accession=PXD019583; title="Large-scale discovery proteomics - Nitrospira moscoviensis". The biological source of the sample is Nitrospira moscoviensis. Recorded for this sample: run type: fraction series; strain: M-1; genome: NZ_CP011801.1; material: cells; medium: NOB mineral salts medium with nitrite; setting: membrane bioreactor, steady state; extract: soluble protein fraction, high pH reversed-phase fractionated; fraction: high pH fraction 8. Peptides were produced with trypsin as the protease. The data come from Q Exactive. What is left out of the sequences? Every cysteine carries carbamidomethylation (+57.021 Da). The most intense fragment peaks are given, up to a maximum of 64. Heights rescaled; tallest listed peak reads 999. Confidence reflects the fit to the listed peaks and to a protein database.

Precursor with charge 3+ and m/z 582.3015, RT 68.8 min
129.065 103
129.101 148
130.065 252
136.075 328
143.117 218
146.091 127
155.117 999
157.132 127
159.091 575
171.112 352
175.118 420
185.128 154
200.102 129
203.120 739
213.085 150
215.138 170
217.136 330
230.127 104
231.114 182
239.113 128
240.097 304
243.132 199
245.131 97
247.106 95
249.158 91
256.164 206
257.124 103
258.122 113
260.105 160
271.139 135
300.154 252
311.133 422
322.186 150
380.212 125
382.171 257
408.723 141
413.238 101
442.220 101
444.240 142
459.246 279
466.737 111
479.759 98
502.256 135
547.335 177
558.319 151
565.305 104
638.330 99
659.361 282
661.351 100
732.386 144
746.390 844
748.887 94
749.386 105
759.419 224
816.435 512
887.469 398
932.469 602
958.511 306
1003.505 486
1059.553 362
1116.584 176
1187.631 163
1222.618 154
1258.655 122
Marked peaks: 159.091: imm W; 175.118: y1; 203.120: a2; 230.127: y3++; 231.114: b2; 256.164: internal-AAL; 271.139: internal-QAA; 322.186: y2; 442.220: y3-NH3; 459.246: y3; 466.737: y7++; 502.256: y8++; 558.319: y4; 659.361: y5; 746.390: y6; 748.887: y13-H2O++; 749.386: y13-NH3++; 932.469: y7; 1003.505: y8; 1116.584: y9; 1187.631: y10; 1258.655: y11
Candidate: VMQQAALAWSTVHFR
Est. probability: 99%
Mods: none; Chemical formula: C79H121N23O20S; Calculated mass: 1743.8879 Da; Precursor mass error: -3.0 ppm; Cleavages seen: 12 of 14; From protein: DNA mismatch repair protein MutL (mutL, A0A0K2GGW3); Location: 179-193; Measured neutral mass: 1743.883 Da